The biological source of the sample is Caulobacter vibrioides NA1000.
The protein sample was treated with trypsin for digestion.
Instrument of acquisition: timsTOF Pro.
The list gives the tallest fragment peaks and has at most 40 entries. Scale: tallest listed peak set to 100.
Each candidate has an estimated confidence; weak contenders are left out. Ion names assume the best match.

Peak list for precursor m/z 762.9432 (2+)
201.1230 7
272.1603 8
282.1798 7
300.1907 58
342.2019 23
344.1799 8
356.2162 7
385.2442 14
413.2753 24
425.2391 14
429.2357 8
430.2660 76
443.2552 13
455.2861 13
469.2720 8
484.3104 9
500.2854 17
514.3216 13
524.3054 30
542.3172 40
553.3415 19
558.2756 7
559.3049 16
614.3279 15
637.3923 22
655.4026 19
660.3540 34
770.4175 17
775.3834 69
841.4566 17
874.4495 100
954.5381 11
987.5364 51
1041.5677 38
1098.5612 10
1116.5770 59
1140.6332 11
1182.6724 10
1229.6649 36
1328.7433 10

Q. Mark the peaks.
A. 272.1603 b3; 385.2442 b4; 443.2552 y4; 484.3104 b5; 500.2854 y5; 553.3415 b6-H2O; 614.3279 y6; 770.4175 y8; 841.4566 y9; 954.5381 y10; 1041.5677 y11; 1140.6332 y12

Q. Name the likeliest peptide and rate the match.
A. TGLLVSIAGVNGPAQK (confidence 0.99)

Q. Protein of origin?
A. 5-methylcytosine-specific restriction enzyme MRR (CCNA_00658, A0A0H3C4A5), residues 282 to 297.